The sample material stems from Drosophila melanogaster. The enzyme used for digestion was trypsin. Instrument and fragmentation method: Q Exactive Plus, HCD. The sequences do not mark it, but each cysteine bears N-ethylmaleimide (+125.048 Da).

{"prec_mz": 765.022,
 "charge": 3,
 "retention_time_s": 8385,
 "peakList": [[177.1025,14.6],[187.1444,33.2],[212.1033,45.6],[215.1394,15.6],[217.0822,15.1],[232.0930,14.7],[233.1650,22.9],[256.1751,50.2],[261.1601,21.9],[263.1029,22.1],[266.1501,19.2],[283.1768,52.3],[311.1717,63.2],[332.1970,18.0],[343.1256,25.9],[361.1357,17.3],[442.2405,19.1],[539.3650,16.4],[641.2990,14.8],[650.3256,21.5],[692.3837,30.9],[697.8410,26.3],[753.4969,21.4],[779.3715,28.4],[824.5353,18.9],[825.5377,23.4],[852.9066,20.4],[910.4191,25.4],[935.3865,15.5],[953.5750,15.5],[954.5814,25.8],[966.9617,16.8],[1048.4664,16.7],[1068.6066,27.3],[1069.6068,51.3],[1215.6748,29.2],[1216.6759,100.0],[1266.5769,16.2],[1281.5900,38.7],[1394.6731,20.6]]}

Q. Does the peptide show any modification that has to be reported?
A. Yes, this peptide carries a heavy SILAC label on K20.

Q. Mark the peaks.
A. 256.1751 -> y(2)+, 442.2405 -> y(4)+, 692.3837 -> y(6)+, 1281.5900 -> y(11)+, 641.2990 -> y(11)++, 1394.6731 -> y(12)+, 697.8410 -> y(12)++, 779.3715 -> y(13)++, 852.9066 -> y(14)++, 910.4191 -> y(15)++, 966.9617 -> y(16)++, 232.0930 -> b(3)+, 361.1357 -> b(4)+, 343.1256 -> b(4)-H2O+

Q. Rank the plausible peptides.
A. SGSELDFYIDDDMIHIADTK(+8)
Probability: 0.99

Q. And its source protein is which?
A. Eukaryotic translation initiation factor 3 subunit L (eIF3l, Q9VTU4), residues 492 to 511.

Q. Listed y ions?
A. y2, y4, y6, y11, y12, y13, y14, y15 and y16.